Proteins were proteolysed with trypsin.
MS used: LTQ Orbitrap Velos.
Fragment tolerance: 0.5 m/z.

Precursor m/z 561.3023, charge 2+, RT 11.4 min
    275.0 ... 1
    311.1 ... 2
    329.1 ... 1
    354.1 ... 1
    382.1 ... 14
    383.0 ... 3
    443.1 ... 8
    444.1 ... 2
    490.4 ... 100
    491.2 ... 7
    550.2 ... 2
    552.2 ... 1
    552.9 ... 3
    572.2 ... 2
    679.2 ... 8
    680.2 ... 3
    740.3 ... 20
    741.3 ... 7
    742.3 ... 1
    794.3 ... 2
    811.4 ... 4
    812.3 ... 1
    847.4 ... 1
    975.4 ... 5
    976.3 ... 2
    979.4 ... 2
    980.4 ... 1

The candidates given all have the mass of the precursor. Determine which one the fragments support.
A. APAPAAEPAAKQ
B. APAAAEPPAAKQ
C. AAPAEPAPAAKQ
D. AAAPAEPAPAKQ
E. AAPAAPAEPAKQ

Answer: E
How many b and y ions match? 3 for A, 7 for B, 7 for C, 11 for D and 13 for E.

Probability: 99%
Peaks accounted for: y2 275.0 | b4 311.1 | b5 382.1 | b5 isotope 383.0 | y4 443.1 | y4 isotope 444.1 | y10++ 490.4 | b7 550.2 | y5 572.2 | b8 679.2 | b8 isotope 680.2 | y7 740.3 | y7 isotope 741.3 | y8 811.4 | y8 isotope 812.3 | b10 847.4 | b11 975.4 | b11 isotope 976.3 | y10 979.4 | y10 isotope 980.4